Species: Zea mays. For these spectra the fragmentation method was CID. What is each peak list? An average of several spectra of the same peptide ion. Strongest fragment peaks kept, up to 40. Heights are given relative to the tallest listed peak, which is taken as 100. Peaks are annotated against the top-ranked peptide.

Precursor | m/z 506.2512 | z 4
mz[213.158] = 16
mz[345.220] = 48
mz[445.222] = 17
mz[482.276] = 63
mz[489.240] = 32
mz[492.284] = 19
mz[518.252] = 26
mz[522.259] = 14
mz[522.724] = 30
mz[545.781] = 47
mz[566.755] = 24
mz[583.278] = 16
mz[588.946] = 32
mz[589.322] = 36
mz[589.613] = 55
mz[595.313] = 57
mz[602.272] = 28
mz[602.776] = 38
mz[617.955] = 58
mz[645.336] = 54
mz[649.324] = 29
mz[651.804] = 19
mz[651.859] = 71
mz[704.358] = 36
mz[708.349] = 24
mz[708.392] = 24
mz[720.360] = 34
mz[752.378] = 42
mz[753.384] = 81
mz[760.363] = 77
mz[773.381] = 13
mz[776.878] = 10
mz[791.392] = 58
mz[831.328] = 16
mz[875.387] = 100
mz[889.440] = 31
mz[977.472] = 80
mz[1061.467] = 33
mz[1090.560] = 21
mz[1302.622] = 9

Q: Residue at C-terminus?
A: Arginine, symbol R.

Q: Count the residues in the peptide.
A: The peptide has 18 residues.

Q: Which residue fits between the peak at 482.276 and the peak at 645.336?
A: A gap of 163.060 fits tyrosine (Y), residue mass 163.063.

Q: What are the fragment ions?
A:
345.220,y3 +LGR
482.276,y4 +H
645.336,y5 +Y
760.363,y6 +D
875.387,y7 +D
1061.467,y8 +W
566.755,y9++ +A
602.272,y10++ +A
651.804,y11++ +V
708.349,y12++ +L
776.878,y13++ +H
518.252,y13+++
588.946,y15+++ +PD
617.955,y16+++ +S
720.360,b7
522.724,y8-NH3++
213.158,int LV
602.776,y10++ 13C

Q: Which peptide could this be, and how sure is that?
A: GLSPDHLVAAWDDYHLGR (prob. 99%)

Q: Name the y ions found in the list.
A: y3, y4, y5, y6, y7, y8, y9, y10, y11, y12, y13, y15 and y16.

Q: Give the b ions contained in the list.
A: b7.

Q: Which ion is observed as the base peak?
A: The peak at m/z 875.387 comes from y7, that is, the last 7 residues (DDYHLGR), charge 1+.